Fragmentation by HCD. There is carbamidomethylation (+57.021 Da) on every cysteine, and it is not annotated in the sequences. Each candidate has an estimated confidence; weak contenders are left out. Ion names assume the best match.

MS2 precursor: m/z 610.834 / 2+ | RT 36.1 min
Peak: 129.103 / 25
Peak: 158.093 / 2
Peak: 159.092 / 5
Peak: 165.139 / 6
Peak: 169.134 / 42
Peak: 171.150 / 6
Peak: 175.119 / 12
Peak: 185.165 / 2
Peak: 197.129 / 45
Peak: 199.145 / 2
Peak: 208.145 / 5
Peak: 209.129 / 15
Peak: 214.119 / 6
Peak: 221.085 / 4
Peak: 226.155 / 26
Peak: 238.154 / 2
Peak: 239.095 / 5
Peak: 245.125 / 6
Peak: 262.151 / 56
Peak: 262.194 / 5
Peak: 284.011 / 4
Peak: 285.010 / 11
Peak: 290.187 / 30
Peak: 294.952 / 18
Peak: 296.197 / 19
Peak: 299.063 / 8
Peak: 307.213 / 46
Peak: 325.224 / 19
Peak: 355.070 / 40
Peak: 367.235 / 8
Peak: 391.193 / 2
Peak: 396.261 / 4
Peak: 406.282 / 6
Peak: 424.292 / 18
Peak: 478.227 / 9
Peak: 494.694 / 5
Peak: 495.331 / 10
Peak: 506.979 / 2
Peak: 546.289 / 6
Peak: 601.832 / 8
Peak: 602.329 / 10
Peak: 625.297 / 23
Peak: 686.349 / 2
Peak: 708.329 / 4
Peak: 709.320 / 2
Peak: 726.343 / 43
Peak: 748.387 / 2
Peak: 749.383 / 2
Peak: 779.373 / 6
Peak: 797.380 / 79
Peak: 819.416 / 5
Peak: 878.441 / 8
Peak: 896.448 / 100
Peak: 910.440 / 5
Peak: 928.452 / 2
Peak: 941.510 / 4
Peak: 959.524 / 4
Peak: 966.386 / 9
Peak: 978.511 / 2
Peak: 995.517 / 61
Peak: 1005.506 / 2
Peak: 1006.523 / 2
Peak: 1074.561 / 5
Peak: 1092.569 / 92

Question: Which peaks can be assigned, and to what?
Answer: 158.093: y1-NH3+ | 169.134: internal-PV-CO | 171.150: internal-VV-CO | 175.119: y1+ | 197.129: internal-PV | 199.145: internal-VV | 208.145: b2-H2O+ | 209.129: b2-NH3+ | 226.155: b2+ | 245.125: y2-NH3+ | 262.151: y2+ | 296.197: internal-PVV | 307.213: b3-H2O+ | 325.224: b3+ | 367.235: internal-PVVA | 391.193: y3+ | 406.282: b4-H2O+ | 424.292: b4+ | 478.227: y4+ | 495.331: b5+ | 601.832: precursor-H2O++ | 602.329: precursor-NH3++ | 625.297: y5+ | 708.329: y6-H2O+ | 709.320: y6-NH3+ | 726.343: y6+ | 779.373: y7-H2O+ | 797.380: y7+ | 878.441: y8-H2O+ | 896.448: y8+ | 941.510: b9-H2O+ | 959.524: b9+ | 995.517: y9+ | 1074.561: y10-H2O+ | 1092.569: y10+

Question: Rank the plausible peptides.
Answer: KPVVATFSESR - 99%

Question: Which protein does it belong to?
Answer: SIGLEC family-like protein 1 (SIGLECL1, Q8N7X8), residues 177 to 187.